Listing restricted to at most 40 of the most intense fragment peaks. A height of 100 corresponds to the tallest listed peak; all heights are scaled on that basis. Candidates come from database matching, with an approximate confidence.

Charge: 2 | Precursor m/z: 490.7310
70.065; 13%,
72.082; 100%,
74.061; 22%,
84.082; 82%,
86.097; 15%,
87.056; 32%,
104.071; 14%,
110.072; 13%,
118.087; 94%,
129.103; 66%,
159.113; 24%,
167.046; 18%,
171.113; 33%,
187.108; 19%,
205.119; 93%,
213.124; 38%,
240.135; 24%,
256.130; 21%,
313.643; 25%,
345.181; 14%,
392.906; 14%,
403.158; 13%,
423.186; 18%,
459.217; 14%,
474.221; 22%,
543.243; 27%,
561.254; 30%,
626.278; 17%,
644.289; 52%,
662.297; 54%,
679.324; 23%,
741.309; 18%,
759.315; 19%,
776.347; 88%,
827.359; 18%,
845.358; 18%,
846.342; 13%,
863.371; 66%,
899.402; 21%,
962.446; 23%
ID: KESESTNSV - near certain, 99%
Chemical formula: C38H65N11O19 | Theoretical neutral mass: 979.4458 Da | Precursor error: +1.7 ppm | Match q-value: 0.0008 | Organism: Homo sapiens | Order not shown by the fragments: K1-S3
Fragment annotation: 72.08 is V immonium, 118.09 is y1, 205.12 is y2, 776.35 is b7, 84.08 is K-NH3 immonium, 863.37 is b8, 662.30 is b6, 644.29 is b6-H2O, 87.06 is N immonium, 561.25 is b5, 543.24 is b5-H2O, 240.14 is b2-H2O, 74.06 is T immonium, 474.22 is b4, 187.11 is y2-H2O, 759.32 is b7-NH3, 845.36 is b8-H2O, 423.19 is b8-H2O^2, 345.18 is b3, 846.34 is b8-NH3

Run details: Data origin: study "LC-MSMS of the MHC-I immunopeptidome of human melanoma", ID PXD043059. The sample analysed here came from Homo sapiens. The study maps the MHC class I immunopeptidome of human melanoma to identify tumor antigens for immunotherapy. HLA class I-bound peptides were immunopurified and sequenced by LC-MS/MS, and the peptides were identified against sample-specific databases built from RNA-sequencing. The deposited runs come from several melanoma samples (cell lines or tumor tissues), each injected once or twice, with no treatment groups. Sample conditions: extract: MHC class I immunoprecipitated peptides. The samples were not digested with a protease. Data acquired on orbitrap.